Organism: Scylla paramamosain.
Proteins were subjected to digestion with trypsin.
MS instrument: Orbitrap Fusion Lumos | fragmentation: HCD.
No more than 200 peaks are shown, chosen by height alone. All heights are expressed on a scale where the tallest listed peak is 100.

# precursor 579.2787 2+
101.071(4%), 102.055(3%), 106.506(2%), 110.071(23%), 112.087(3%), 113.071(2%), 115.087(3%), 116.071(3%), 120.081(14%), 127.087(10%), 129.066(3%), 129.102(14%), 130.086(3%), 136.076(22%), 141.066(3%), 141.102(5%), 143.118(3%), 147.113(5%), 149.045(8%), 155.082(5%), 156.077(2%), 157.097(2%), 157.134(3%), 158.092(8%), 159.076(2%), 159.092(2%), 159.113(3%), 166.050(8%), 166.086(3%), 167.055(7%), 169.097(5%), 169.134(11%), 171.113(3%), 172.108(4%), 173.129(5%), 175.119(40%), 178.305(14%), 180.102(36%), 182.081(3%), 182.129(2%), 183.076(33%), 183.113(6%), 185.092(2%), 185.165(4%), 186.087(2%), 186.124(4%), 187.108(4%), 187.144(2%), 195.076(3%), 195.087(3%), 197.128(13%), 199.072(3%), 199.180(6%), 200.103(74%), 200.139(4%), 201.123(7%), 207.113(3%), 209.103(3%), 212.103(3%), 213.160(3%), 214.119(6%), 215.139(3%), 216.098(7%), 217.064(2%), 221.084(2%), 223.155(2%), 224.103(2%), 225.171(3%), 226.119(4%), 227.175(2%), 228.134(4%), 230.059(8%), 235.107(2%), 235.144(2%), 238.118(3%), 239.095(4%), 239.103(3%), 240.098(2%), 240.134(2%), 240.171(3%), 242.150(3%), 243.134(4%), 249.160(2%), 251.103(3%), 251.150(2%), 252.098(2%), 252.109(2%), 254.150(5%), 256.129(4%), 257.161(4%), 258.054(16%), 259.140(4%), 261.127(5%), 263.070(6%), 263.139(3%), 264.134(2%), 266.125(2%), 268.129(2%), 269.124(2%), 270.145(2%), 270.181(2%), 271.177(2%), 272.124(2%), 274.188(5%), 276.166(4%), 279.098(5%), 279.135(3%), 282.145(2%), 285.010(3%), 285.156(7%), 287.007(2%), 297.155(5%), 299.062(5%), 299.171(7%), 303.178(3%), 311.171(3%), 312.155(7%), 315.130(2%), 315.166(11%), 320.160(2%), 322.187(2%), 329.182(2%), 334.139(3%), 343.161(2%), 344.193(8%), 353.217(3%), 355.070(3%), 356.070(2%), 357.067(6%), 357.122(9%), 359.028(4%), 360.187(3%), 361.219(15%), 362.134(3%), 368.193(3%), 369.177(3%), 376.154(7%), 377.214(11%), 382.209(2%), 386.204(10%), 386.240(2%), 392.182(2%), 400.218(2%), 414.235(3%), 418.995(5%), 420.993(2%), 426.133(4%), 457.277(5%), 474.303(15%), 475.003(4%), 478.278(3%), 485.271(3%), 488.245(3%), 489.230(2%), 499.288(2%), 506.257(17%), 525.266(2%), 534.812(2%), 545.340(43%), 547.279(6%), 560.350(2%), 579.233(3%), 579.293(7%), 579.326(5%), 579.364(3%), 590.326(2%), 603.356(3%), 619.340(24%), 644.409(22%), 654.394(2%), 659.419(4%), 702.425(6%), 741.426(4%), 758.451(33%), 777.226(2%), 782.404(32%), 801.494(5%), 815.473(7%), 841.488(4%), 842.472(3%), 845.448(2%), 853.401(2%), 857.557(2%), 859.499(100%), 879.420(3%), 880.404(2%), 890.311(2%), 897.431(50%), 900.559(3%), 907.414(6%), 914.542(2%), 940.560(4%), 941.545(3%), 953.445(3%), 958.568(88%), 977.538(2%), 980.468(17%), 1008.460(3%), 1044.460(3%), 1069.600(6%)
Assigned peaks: 175.12 (y_1 +R) | 276.17 (y_2 +T) | 377.21 (y_3 +T) | 506.26 (y_4 +E) | 619.34 (y_5 +L) | 782.40 (y_6 +Y) | 897.43 (y_7 +D) | 1044.46 (y_8 +M(ox)) | 261.13 (b_2 +LM(ox)) | 376.15 (b_3 +D) | 158.09 (y_1-NH3) | 259.14 (y_2-NH3) | 360.19 (y_3-NH3) | 488.25 (y_4-H2O) | 489.23 (y_4-NH3) | 879.42 (y_7-H2O) | 880.40 (y_7-NH3) | 980.47 (y_8-CH4SO) | 197.13 (b_2-CH4SO) | 312.16 (b_3-CH4SO) | 547.28 (prec-CH4SO²⁺) | 102.06 (imm E) | 112.09 (imm R-NH3) | 136.08 (imm Y)
Assignment: LM(ox)DYLETTR
Match probability: 99%
Alternative assignments: none found
Mods: oxidation on M2
Molecular formula: C49H80N12O18S
Mass error: -0.5 ppm
Share of listed intensity explained: 21%
Protein: Alpha-2-macroglobulin (a2m, S6DEP8)
Protein positions: 1035-1043
Organism: Scylla paramamosain
Measured neutral mass: 1156.543 Da
Order not fixed by the main ion series: none